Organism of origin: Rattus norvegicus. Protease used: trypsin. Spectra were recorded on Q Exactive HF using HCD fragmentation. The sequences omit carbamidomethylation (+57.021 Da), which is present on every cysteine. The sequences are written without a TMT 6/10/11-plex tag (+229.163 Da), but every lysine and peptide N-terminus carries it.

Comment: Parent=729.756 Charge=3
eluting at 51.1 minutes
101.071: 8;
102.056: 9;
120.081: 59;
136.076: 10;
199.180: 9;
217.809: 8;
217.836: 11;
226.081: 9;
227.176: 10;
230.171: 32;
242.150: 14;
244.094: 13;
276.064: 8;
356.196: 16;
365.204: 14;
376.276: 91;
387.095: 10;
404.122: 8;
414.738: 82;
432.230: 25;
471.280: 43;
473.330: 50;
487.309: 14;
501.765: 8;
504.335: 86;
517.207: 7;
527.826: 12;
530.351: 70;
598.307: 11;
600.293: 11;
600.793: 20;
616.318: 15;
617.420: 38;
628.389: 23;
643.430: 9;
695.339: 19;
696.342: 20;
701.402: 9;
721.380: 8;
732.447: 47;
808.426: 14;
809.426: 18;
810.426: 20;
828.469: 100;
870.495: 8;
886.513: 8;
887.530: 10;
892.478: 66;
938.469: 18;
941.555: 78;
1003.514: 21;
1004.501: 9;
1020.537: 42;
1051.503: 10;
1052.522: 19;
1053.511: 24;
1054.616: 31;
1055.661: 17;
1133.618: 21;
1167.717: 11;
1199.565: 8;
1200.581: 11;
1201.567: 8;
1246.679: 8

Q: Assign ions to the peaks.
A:
y1 +K: 376.276
y2 +Q: 504.335
y3 +I: 617.420
y4 +D: 732.447
y5 +C: 892.478
y6 +Q: 1020.537
y7 +L: 1133.618
b2 +SD: 432.230
b4 +PS: 616.318
b6 +IV: 828.469
b7 +L: 941.555
b9 +LL: 1167.717
y2-NH3: 487.309
y6-NH3: 1003.514
y6-H2O++: 501.765
b4-H2O: 598.307
internal LL-CO: 199.180
internal LL: 227.176
internal LQ: 242.150
internal CD: 276.064
internal QCD: 404.122
internal LQCD: 517.207
Imm-Q: 101.071
tag ion: 230.171

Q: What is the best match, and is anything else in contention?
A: SDPSIVLLLQCDIQK, probability 0.99

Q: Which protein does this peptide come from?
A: Visinin-like protein 1 (Vsnl1, P62762), residues 177 to 191.